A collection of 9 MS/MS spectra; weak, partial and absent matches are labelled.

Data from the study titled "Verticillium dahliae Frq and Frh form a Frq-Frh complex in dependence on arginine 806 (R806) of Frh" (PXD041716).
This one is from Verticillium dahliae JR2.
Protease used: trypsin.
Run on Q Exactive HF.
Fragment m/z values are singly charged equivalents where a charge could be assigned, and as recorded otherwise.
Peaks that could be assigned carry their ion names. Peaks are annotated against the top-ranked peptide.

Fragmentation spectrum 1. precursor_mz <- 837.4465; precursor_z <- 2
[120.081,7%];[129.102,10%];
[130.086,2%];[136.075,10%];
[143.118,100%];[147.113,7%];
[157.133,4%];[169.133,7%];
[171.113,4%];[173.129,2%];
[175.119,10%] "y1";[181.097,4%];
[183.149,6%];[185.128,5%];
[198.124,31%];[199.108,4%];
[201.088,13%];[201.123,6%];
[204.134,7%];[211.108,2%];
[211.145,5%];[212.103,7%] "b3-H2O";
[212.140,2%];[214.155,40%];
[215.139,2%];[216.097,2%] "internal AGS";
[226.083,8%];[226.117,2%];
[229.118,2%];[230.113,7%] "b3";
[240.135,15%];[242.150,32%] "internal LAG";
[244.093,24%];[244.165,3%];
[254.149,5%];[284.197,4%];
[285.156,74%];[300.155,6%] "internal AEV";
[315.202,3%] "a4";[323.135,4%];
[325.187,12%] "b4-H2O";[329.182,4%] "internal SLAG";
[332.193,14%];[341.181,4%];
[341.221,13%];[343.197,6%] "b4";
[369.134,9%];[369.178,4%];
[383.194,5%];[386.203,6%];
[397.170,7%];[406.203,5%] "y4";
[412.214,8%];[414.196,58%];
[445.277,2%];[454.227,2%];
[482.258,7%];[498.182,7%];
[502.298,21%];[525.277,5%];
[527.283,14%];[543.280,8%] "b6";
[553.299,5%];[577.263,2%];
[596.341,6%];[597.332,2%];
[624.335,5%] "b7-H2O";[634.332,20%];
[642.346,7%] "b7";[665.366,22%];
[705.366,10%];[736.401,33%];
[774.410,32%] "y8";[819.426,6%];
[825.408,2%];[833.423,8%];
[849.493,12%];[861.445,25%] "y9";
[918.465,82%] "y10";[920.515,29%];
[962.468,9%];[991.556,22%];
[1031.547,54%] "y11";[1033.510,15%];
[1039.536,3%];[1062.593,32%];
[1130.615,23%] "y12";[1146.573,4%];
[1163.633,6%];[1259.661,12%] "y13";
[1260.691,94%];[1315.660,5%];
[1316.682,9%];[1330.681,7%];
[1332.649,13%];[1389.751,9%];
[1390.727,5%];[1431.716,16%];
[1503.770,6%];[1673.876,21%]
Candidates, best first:
- AASLAEVLGSPSLAGSSR via the M+1 peak - 99%
Observed mass: 1672.878 Da (M+1 peak)
Residues whose order the peaks leave open: A1-S3, P11-A14, G15-S17

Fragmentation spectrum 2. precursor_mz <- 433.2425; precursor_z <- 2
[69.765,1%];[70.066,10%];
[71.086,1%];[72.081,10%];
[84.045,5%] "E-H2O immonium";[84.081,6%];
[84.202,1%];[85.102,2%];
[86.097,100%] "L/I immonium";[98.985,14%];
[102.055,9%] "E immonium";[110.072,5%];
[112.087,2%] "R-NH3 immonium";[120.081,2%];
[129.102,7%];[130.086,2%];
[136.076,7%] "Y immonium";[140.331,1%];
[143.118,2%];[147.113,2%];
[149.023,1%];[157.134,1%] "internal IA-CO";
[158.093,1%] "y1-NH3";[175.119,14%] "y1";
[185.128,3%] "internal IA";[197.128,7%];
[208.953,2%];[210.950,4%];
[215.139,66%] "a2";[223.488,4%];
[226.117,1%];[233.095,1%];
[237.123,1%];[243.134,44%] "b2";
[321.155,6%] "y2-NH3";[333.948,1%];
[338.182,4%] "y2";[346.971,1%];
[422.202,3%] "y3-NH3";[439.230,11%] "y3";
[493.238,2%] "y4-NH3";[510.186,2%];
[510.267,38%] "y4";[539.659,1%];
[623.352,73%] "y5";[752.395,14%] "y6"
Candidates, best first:
- LEIATYR - 70%
- IEIATYR - 30%
Observed mass: 864.470 Da

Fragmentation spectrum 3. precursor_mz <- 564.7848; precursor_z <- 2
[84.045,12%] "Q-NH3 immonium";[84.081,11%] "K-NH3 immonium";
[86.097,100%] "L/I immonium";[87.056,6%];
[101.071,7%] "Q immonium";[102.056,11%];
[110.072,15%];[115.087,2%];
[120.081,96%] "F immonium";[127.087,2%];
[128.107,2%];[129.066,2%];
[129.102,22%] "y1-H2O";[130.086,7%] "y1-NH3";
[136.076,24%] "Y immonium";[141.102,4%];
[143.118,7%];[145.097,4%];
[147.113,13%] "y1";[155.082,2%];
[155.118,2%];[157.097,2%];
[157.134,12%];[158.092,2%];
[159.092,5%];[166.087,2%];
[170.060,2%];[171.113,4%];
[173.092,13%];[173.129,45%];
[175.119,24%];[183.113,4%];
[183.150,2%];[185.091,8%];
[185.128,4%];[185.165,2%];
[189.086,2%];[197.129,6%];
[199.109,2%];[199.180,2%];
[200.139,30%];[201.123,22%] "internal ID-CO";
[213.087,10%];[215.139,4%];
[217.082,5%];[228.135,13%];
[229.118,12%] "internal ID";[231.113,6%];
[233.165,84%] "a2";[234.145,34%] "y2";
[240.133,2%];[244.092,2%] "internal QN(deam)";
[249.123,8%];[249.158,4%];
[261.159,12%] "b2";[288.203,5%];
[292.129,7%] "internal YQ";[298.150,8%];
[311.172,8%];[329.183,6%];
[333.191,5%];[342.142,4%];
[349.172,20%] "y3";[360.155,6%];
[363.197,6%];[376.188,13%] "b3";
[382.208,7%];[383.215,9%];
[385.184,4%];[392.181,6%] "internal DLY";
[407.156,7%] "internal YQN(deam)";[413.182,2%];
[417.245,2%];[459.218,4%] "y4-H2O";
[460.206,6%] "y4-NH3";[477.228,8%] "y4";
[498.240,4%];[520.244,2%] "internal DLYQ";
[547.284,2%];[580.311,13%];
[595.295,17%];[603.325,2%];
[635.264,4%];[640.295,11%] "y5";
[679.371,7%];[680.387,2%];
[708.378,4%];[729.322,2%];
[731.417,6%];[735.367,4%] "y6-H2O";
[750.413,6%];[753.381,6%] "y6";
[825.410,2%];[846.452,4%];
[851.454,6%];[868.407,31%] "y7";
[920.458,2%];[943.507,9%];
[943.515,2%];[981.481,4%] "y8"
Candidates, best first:
- FIDLYQN(deam)SK - 99%
Precursor error: +4.6 ppm
Observed mass: 1127.555 Da
Residues whose order the peaks leave open: none

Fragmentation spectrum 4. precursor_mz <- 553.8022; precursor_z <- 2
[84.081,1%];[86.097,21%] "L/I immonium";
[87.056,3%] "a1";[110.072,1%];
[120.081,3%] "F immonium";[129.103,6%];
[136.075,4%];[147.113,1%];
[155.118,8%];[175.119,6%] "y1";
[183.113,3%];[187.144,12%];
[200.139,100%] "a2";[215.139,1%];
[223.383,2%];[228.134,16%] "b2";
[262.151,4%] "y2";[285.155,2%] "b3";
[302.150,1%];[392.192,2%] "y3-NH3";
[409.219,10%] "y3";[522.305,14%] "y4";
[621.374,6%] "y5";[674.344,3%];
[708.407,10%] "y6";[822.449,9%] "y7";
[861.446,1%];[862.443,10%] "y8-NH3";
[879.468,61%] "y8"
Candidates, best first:
- (cam)-GLGNSVIFSR - 60%
Observed mass: 1105.590 Da

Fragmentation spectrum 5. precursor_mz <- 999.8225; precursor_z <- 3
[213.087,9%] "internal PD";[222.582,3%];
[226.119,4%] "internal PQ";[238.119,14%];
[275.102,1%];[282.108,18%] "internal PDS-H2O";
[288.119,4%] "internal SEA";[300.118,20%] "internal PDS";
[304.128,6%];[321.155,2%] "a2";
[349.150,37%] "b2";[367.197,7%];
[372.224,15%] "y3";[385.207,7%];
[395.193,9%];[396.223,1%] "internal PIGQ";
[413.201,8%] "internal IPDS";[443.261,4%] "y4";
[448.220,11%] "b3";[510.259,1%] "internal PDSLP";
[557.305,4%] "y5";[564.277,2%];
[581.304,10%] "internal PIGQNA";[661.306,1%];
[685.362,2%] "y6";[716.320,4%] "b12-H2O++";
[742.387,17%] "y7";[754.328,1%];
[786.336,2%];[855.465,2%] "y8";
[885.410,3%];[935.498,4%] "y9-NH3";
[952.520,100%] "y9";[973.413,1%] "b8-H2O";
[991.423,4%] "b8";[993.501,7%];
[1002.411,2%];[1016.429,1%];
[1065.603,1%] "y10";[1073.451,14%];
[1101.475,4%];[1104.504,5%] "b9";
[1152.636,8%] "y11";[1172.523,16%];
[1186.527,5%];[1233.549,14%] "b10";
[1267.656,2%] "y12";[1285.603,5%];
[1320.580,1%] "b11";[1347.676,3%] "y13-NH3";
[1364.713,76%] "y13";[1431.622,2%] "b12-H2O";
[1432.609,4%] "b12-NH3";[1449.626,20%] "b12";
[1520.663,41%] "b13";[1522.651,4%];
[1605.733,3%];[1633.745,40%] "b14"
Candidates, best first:
- (cam)-YQVGFDSHLESEAIPDSLPIGQNAPQK - 70%
Observed mass: 2996.446 Da

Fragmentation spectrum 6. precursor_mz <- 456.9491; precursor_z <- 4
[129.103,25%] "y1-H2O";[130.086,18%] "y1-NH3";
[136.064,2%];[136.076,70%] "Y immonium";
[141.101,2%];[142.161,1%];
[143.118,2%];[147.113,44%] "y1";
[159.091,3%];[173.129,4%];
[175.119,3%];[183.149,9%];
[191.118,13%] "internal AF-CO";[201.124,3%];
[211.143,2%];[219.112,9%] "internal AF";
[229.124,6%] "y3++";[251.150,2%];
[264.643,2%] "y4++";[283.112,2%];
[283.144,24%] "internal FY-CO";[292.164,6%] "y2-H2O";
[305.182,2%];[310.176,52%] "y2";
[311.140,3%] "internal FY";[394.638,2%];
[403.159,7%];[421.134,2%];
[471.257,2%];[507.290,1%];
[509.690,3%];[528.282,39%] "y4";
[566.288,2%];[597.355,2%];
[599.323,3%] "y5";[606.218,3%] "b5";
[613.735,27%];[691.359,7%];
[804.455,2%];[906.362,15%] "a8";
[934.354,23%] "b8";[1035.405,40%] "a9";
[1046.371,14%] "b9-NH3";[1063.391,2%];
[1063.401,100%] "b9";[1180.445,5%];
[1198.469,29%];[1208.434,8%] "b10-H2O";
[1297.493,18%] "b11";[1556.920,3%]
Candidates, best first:
- NPQDIAQEEYAAFYK and a calcium ion in place of two protons (+37.947 Da), position not fixed by the fragments - 90%
Organism: Verticillium dahliae
Observed mass: 1823.767 Da

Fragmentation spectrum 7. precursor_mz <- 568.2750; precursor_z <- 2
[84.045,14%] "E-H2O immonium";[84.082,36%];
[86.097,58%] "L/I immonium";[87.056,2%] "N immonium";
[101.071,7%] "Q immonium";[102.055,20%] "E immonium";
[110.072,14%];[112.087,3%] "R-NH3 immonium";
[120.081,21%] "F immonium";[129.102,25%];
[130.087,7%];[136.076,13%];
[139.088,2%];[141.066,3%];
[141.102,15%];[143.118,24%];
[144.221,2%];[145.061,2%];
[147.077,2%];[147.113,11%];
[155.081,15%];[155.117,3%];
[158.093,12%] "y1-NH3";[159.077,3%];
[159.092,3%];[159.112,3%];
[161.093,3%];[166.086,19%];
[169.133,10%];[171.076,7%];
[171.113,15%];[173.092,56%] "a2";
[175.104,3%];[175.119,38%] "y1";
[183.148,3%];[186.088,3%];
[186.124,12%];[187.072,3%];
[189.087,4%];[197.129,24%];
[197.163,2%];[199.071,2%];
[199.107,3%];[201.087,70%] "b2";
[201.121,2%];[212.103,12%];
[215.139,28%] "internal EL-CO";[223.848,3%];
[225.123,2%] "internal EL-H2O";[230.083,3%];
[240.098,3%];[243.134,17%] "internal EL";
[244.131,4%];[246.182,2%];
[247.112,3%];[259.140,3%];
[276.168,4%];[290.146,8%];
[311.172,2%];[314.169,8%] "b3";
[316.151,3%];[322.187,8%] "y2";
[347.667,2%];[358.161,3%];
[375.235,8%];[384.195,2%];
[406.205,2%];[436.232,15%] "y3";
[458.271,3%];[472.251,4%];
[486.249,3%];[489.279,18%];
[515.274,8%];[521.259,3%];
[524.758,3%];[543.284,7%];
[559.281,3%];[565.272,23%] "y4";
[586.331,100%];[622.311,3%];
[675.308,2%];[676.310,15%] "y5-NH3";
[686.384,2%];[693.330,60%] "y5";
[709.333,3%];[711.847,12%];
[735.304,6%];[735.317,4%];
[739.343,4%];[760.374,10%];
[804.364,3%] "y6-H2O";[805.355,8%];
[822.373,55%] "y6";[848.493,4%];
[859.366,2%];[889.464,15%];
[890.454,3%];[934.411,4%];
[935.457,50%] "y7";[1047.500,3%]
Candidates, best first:
- AELEQENFR - 99%
Precursor error: +4.3 ppm
Organism: Verticillium dahliae
Observed mass: 1134.535 Da
Residues whose order the peaks leave open: A1-E2

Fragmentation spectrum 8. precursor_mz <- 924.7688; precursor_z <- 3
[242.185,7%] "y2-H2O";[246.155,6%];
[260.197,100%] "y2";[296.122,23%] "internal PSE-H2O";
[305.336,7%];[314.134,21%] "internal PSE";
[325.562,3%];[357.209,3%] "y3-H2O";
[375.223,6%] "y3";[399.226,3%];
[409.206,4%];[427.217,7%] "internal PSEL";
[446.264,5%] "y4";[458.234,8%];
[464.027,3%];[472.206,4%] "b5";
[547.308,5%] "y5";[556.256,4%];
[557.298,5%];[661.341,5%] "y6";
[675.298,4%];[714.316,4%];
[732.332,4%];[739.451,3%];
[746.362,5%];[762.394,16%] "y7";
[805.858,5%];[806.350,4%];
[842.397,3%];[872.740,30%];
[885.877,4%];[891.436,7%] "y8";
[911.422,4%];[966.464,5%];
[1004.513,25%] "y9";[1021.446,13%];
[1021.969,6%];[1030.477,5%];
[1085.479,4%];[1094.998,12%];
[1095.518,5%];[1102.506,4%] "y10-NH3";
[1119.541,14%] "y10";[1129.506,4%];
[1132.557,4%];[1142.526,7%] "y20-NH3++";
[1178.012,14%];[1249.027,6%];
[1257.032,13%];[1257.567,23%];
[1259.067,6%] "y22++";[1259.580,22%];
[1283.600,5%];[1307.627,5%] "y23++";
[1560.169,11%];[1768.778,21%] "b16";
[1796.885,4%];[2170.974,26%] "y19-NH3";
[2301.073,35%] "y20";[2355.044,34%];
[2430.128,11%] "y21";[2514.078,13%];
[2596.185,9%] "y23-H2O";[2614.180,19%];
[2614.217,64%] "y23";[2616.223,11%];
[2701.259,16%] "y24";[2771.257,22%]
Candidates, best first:
- ASPSELEQNIAQALYDLETNTADLK + a calcium ion in place of two protons (+37.947 Da) (site open) - 90%
Organism: Verticillium dahliae
Observed mass: 2771.285 Da

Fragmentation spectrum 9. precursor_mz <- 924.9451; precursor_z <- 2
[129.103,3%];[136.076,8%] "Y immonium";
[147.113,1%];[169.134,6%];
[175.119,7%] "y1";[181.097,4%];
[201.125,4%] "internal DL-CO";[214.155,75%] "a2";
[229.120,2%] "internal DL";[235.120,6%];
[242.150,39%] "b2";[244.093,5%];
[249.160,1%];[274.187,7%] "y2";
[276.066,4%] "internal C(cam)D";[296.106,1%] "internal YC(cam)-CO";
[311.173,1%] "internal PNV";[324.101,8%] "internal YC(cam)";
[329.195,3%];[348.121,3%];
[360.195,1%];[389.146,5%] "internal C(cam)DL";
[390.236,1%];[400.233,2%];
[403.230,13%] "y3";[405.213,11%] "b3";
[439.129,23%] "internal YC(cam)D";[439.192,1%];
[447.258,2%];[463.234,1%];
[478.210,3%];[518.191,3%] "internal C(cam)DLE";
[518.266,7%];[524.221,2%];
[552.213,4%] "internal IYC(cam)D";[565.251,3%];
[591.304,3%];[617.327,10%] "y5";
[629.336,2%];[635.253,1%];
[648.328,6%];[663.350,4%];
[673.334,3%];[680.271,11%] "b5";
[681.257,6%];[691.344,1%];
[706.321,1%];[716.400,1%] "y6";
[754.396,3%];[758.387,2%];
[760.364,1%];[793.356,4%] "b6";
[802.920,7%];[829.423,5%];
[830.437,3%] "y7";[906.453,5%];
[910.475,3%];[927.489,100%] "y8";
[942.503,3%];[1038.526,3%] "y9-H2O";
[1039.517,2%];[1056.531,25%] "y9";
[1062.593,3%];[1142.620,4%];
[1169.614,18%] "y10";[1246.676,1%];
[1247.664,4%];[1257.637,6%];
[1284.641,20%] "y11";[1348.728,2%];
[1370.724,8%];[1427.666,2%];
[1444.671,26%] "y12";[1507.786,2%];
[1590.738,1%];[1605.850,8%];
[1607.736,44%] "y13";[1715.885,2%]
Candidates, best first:
- (cam)-AIYC(cam)DLEPNVVDEVR - 70%
Observed mass: 1847.876 Da